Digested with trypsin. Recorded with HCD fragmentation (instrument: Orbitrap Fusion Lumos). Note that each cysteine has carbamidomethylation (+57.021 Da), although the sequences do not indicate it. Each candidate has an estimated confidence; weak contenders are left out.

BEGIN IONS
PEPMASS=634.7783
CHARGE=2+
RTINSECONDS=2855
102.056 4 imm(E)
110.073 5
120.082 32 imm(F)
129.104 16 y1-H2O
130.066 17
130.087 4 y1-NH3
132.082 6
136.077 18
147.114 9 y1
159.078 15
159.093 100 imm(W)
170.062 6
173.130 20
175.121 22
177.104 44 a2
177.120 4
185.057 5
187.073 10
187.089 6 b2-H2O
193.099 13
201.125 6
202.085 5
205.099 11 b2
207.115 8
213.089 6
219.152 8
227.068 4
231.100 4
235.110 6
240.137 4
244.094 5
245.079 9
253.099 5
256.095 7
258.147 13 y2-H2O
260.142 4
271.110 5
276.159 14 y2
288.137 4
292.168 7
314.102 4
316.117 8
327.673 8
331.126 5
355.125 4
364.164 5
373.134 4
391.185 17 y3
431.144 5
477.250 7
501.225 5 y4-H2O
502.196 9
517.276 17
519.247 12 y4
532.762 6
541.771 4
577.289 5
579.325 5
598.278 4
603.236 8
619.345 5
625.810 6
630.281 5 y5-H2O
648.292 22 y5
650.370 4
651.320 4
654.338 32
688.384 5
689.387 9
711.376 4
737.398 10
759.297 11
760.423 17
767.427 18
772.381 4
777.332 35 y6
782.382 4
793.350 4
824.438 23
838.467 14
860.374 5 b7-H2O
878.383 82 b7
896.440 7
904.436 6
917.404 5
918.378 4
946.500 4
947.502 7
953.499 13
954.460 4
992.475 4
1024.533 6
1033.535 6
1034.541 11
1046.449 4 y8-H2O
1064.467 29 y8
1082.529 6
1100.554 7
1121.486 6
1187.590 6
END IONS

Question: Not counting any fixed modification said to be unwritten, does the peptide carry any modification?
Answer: Yes. Mods: deamidation on Q9.

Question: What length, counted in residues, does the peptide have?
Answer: Peptide length = 10 residues.

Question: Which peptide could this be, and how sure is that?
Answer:
  GFWTEEQDQ[+0.9840]K: 0.99